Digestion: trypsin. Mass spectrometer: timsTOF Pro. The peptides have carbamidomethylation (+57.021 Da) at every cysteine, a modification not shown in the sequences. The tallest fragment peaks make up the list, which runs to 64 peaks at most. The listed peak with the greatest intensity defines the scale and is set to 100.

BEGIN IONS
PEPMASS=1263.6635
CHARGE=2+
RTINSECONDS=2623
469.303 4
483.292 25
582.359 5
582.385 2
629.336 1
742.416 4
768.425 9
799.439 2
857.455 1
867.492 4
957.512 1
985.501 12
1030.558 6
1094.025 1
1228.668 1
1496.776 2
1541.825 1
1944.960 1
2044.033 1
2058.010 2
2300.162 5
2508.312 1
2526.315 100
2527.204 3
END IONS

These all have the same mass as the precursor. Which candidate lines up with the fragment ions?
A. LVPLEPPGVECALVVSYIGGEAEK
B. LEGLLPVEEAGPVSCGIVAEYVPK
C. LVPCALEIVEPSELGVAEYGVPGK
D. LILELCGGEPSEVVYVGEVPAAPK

D

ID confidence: 99%
Ions assigned:
p	2526.315
y5	483.292
b9	985.501
y8	768.425
y10	1030.558
y22	2300.162
y6	582.359
b4	469.303
b6	742.416
y9	867.492
y20	2058.010
b5	582.385
b14	1496.776
b7	799.439
a9	957.512
y15	1541.825
b18	1944.960
b19	2044.033
y21(2+)	1094.025